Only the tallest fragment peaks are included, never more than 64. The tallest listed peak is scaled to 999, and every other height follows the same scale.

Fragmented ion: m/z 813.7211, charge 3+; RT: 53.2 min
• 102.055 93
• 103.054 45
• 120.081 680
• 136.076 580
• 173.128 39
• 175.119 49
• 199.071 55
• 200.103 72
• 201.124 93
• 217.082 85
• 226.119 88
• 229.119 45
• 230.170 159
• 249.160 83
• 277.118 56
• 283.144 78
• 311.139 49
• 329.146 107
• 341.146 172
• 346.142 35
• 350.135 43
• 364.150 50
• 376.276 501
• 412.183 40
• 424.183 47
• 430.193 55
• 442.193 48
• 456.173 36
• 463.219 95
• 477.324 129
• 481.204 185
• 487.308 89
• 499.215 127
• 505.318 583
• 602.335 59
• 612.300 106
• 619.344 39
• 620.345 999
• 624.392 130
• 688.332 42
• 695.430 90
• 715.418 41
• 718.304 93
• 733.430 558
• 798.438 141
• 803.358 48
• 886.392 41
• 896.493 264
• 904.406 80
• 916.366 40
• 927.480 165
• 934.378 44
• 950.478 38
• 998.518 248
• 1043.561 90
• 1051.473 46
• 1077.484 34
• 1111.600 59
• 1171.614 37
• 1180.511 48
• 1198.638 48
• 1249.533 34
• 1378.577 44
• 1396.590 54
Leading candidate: ISFDPQDTFESEFYLDEK(+229.16)
Estimated confidence: high, 99%
Modified residues: a TMT 6/10/11-plex tag on K18
Molecular formula: C109[13C]4H160N21[15N]O38
Error: +1.9 ppm
Explained intensity: 74%
Backbone bonds with an ion: 13 of 17
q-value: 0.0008
Stretches of unproven order: I1-S2, F3-D4, P5-Q6, S11-E12
Explained peaks: 620.345 = y(3), 120.081 = F immonium, 505.318 = y(2), 136.076 = Y immonium, 733.430 = y(4), 376.276 = y(1), 896.493 = y(5), 341.146 = internal DPQ, 230.170 = tag ion, 463.219 = b(4), 102.055 = E immonium, 718.304 = internal PQDTFE, 201.124 = b(2), 1043.561 = y(6), 487.308 = y(2)-H2O, 226.119 = internal PQ, 217.082 = internal DT, 904.406 = b(8), 283.144 = internal FY-CO, 602.335 = y(3)-H2O, 277.118 = internal FE, 199.071 = internal DT-H2O, 1396.590 = b(12), 364.150 = internal DTF, 311.139 = internal FY, 442.193 = internal PQDT, 803.358 = b(7), 1180.511 = b(10), 1051.473 = b(9), 229.119 = internal LD, 1378.577 = b(12)-H2O, 350.135 = internal SFD, 688.332 = b(6), 886.392 = b(8)-H2O, 715.418 = y(4)-H2O, 173.128 = a(2), 456.173 = internal DPQD, 346.142 = internal DTF-H2O, 1249.533 = b(11)-H2O

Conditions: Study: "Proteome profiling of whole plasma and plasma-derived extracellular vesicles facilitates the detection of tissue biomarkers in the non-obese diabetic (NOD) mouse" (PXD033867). The analysed material came from Mus musculus. Conditions of this sample: strain: NOD; fraction: HiRIEF fraction 02. Proteolysis: trypsin. Acquisition details: instrument Q Exactive HF, fragmentation HCD.